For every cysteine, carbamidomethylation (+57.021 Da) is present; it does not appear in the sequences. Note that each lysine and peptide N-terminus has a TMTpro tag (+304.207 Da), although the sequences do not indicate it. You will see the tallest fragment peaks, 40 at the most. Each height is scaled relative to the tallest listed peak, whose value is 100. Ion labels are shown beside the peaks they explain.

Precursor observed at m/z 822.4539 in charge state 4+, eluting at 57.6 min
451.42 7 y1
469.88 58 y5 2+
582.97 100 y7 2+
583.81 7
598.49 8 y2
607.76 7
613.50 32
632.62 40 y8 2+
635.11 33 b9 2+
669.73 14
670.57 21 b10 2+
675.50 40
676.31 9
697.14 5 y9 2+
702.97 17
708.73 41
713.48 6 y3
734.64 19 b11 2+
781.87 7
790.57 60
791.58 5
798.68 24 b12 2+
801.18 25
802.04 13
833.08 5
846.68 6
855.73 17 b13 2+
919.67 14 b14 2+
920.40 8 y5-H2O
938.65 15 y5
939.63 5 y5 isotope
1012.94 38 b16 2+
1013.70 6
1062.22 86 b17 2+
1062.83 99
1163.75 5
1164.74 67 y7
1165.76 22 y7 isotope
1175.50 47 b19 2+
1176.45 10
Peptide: VLRPQVTAVAQQNQGEVPEPQDM(+15.99)K (prob. 99%)
Calculated monoisotopic mass: 3285.7637 Da; Error: +6.9 ppm; Intensity explained: 61%; Bond coverage: 13 of 23; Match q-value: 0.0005; From protein: Cytoplasmic dynein 1 heavy chain 1 (DYNC1H1, Q14204); Taxon: Homo sapiens; Precursor neutral mass: 3285.786 Da; Order not fixed by the main ion series: V1-V9, P18-E19, P20-Q21

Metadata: Origin (species): Homo sapiens. Conditions of this sample: strain: Ramos; material: cells. Enzymatic digestion was performed using trypsin. MS2 fragmentation method: CID. The fragment scans are low resolution (about ±0.5 m/z).